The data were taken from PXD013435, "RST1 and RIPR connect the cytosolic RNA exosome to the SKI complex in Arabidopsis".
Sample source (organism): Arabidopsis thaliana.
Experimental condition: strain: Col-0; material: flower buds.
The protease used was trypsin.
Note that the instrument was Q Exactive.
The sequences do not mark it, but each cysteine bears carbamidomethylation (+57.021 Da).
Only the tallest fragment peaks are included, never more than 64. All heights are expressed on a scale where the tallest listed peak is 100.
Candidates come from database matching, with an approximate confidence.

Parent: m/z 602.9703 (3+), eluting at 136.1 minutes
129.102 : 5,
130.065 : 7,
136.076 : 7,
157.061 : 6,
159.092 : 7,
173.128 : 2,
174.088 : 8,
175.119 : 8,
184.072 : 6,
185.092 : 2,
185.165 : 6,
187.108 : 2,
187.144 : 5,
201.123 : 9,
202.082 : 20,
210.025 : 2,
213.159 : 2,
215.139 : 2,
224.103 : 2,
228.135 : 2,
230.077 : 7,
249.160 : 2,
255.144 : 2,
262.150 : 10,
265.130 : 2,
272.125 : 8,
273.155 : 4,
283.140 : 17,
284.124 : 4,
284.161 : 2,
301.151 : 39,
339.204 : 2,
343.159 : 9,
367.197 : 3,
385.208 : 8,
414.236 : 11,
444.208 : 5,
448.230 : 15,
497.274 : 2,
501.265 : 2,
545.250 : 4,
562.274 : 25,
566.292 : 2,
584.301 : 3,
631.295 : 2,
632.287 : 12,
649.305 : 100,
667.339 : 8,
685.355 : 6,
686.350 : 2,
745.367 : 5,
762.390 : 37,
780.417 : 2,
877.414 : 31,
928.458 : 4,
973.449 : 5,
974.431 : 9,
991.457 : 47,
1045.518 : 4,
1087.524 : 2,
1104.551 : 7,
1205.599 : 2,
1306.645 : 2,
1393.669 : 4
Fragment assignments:
159.092: immonium W
173.128: IS-CO internal
174.088: a2
175.119: y1
184.072: b2-H2O
185.165: VI-CO internal
187.108: SV internal
187.144: TL-CO internal
201.123: IS internal
202.082: b2
213.159: VI internal
215.139: TL internal
228.135: LN internal
230.077: ND internal
262.150: y2
273.155: a3
283.140: b3-H2O
284.124: b3-NH3
301.151: b3
343.159: LND internal
414.236: b4
444.208: TLND internal
448.230: y3
501.265: b5
545.250: y4-NH3
562.274: y4
584.301: b6-H2O
631.295: y5-H2O
649.305: y5
685.355: b7-H2O
745.367: y6-NH3
762.390: y6
877.414: y7
973.449: y8-H2O
974.431: y8-NH3
991.457: y8
1045.518: b10
1087.524: y9-NH3
1104.551: y9
1205.599: y10
1306.645: y11
1393.669: y12
Rank 1: NSVISTTLNDLSNWSR
Conf.: high, 99%
Intensity explained: 85% | Measured neutral mass: 1805.889 Da